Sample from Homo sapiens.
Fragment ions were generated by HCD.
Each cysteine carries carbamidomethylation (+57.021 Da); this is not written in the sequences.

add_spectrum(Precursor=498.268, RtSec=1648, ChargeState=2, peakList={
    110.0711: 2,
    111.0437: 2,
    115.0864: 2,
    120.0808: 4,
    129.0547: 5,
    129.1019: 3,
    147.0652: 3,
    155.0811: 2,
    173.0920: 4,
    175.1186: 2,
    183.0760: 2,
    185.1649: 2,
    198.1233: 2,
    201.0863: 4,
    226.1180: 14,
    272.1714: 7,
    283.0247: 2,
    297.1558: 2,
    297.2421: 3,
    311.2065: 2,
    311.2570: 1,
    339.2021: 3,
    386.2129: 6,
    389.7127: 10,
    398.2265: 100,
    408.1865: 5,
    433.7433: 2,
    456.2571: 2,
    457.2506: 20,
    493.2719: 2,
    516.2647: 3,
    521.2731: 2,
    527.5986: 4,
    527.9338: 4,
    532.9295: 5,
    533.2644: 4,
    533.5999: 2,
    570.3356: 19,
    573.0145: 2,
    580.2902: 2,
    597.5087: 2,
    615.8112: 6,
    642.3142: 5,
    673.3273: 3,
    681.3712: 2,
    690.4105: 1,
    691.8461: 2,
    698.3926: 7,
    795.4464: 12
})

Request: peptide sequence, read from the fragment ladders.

A precursor at m/z 498.268 with charge 2+ means a neutral mass of 994.521 Da.

With water plus a proton (19.018) as the starting point, the y ladder from the C-terminus reads:
y1 175.1186: +156.1008 = R
y2 272.1714: +97.0528 = P
y3 386.2129: +114.0415 = N
y4 457.2506: +71.0377 = A
y5 570.3356: +113.0850 = L/I
y6 698.3926: +128.0570 = Q
y7 795.4464: +97.0538 = P
Last y -> MH+ (whole peptide): 200.08 = possibly A + E

These singly charged ions give only part of the sequence: <200.08>PQLANPR. Each L may be isoleucine.

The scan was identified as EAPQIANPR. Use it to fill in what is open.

EA weighs 200.080, for the gap of 200.08.
Peptide mass: 994.520 Da (calculated).

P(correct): 0.99
Peak identities: y7^2 at 398.2265, y4 at 457.2506, y5 at 570.3356, int(PQ) at 226.1180, y7 at 795.4464, y7-17^2 at 389.7127, y6 at 698.3926, y2 at 272.1714, y3 at 386.2129, b4-18 at 408.1865, a2 at 173.0920, b2 at 201.0863, int(PQI) at 339.2021, b2-18 at 183.0760, b5-18 at 521.2731, y6-17 at 681.3712, y1 at 175.1186, int(APQ) at 297.1558, y8^2 at 433.7433, int(PQ-28) at 198.1233